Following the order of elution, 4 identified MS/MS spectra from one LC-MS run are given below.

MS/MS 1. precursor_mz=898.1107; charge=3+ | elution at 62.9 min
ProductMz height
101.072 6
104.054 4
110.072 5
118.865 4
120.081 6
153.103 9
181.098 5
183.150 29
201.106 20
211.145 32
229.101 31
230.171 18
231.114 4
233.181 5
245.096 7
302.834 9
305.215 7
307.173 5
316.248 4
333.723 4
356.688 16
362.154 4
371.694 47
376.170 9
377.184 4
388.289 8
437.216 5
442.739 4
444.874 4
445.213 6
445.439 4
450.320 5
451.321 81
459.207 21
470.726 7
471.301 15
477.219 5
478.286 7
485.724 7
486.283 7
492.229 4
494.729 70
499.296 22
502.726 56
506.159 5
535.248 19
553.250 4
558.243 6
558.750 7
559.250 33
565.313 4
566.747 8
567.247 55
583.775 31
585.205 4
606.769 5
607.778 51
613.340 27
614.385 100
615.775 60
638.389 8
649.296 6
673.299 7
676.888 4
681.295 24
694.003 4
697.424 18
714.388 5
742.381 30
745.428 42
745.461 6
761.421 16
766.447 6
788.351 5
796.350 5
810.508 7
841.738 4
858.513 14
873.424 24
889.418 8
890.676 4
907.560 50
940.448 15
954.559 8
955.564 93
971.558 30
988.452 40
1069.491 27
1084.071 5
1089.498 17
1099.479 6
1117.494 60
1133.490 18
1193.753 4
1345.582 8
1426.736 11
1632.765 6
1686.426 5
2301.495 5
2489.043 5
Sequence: (+304.21)-GHNEMDEPM(+15.99)FTQPLMYK(+304.21)
Certainty: very strong
Share of listed intensity explained: 55%
Labelled peaks: {"101.072": "immonium Q", "104.054": "immonium M", "110.072": "immonium H", "120.081": "immonium F", "183.150": "int(PL-CO)", "211.145": "int(PL)", "245.096": "int(PM(+15.99))", "305.215": "cleaved tag", "307.173": "b3²⁺", "371.694": "b4²⁺", "377.184": "int(FTQ)", "437.216": "b5²⁺", "451.321": "y1", "471.301": "a2", "478.286": "y5²⁺", "485.724": "b6-H2O²⁺", "494.729": "b6²⁺", "499.296": "b2", "559.250": "b7²⁺", "607.778": "b8²⁺", "613.340": "b3", "614.385": "y2", "681.295": "b9²⁺", "694.003": "y14³⁺", "714.388": "a4", "742.381": "b4", "745.428": "y3", "796.350": "b11-H2O²⁺", "858.513": "y4", "873.424": "b5", "955.564": "y5", "988.452": "b6", "1089.498": "a7", "1099.479": "b7-H2O", "1117.494": "b7"}

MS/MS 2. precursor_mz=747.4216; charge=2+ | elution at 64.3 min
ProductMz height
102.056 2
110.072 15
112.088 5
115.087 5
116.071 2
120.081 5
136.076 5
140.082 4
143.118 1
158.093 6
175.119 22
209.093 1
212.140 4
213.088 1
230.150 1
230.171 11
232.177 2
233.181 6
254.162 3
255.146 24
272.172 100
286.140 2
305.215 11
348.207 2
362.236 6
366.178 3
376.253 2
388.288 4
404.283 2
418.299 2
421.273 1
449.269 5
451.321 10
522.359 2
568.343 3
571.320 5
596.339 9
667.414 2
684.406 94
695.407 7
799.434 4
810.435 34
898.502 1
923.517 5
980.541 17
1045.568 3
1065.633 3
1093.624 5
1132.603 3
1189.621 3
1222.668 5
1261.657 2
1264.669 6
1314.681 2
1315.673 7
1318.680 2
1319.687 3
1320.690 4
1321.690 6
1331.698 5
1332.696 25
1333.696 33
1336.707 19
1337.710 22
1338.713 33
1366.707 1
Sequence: (+304.21)-GSFVDLGLEPR
Certainty: very strong
Share of listed intensity explained: 60%
Labelled peaks: {"102.056": "immonium E", "112.088": "immonium R-NH3", "120.081": "immonium F", "158.093": "y1-NH3", "175.119": "y1", "254.162": "y2-H2O", "255.146": "y2-NH3", "272.172": "y2", "286.140": "int(DLG)", "305.215": "cleaved tag", "362.236": "b1", "421.273": "a2", "449.269": "b2", "568.343": "a3", "571.320": "y5", "596.339": "b3", "667.414": "a4", "684.406": "y6", "695.407": "b4", "799.434": "y7", "810.435": "b5", "898.502": "y8", "923.517": "b6", "980.541": "b7", "1045.568": "y9", "1065.633": "a8", "1093.624": "b8", "1132.603": "y10", "1222.668": "b9"}

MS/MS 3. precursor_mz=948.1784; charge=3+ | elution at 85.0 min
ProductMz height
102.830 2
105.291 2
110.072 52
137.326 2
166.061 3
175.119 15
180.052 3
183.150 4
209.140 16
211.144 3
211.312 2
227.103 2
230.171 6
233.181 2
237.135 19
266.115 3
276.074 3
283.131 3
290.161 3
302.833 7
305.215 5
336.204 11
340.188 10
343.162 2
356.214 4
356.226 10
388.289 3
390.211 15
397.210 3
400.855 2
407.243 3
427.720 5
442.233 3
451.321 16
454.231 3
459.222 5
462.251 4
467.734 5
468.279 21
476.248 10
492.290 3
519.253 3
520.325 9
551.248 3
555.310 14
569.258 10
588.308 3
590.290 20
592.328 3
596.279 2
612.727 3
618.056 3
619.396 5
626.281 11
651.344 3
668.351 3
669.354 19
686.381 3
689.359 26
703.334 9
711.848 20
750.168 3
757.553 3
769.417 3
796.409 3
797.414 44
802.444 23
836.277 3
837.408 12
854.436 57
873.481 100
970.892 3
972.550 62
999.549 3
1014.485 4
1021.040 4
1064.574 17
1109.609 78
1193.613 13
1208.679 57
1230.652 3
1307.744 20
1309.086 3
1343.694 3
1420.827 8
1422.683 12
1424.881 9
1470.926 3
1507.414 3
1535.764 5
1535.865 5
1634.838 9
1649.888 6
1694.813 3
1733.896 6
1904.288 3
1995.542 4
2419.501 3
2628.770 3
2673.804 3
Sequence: (+304.21)-YSNQGPLENDLVVHVALVAESQR
Certainty: very strong
Share of listed intensity explained: 77%
Labelled peaks: {"110.072": "immonium H", "175.119": "y1", "183.150": "int(PL-CO)", "209.140": "int(VH-CO)", "211.144": "int(PL)", "237.135": "int(VH)", "305.215": "cleaved tag", "336.204": "int(VVH)", "340.188": "int(PLE)", "343.162": "int(NDL)", "390.211": "y3", "397.210": "int(GPLE)", "407.243": "int(VHVA)", "442.233": "int(NDLV)", "454.231": "int(PLEN)", "468.279": "b1", "519.253": "y4", "555.310": "b2", "569.258": "int(PLEND)", "590.290": "y5", "651.344": "b3-H2O", "669.354": "b3", "689.359": "y6", "769.417": "a4", "797.414": "b4", "802.444": "y7", "837.408": "b5-NH3", "854.436": "b5", "873.481": "y8", "972.550": "y9", "1021.040": "b16²⁺", "1064.574": "b7", "1109.609": "y10", "1193.613": "b8", "1208.679": "y11", "1307.744": "y12", "1420.827": "y13", "1422.683": "b10", "1535.764": "b11", "1535.865": "y14", "1634.838": "b12", "1649.888": "y15", "1733.896": "b13"}

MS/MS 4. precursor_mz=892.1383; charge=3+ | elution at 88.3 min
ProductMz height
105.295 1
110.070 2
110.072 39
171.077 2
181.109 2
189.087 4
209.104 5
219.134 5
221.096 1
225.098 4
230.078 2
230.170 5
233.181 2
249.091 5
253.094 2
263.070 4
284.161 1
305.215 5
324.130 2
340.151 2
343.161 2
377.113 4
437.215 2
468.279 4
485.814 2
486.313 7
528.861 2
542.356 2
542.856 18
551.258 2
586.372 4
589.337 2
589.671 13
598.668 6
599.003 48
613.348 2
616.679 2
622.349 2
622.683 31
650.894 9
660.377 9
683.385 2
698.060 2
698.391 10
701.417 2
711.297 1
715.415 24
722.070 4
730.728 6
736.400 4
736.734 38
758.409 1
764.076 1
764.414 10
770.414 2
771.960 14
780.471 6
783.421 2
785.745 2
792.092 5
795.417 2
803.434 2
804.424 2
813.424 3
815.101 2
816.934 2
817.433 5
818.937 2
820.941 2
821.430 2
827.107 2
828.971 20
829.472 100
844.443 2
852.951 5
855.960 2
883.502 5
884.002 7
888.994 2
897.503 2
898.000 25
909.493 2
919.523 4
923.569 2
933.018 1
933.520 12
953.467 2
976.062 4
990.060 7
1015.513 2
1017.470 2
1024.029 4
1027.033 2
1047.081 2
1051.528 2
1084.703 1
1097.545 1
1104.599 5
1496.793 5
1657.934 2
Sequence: (+304.21)-YK(+304.21)AISEELDHALNDM(+15.99)TSI
Certainty: very strong
Share of listed intensity explained: 50%
Labelled peaks: {"110.072": "immonium H", "171.077": "int(TS-H2O)", "181.109": "int(HA-CO)", "189.087": "int(TS)", "209.104": "int(HA)", "219.134": "y2", "221.096": "int(M(+15.99)T-CO)", "225.098": "int(DH-CO)", "230.078": "int(ND)", "249.091": "int(M(+15.99)T)", "253.094": "int(DH)", "263.070": "int(DM(+15.99))", "305.215": "cleaved tag", "324.130": "int(DHA)", "343.161": "int(LND)", "377.113": "int(NDM(+15.99))", "437.215": "int(LDHA)", "468.279": "b1", "486.313": "b3²⁺", "542.856": "b4²⁺", "586.372": "b5²⁺", "650.894": "b6²⁺", "715.415": "b7²⁺", "771.960": "b8²⁺", "829.472": "b9²⁺", "888.994": "b10-H2O²⁺", "898.000": "b10²⁺", "933.520": "b11²⁺", "953.467": "y9-CH4SO", "990.060": "b12²⁺", "1017.470": "y9", "1047.081": "b13²⁺", "1084.703": "b4", "1104.599": "b14²⁺", "1657.934": "b9"}

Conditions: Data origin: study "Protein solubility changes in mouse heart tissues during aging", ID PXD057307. Sample: Mus musculus. Tissue fractions run on short SDS gels, in-gel trypsin digestion, 18-plex TMT labeling, pooled, basic pH reverse phase fractionation, nano C18 90 min gradient, Q Exactive HF data-dependent acquisition with HCD. Conditions of this sample: material: heart tissue; fraction: 40. Protease used: trypsin. Which instrument and fragmentation? Q Exactive HF and HCD.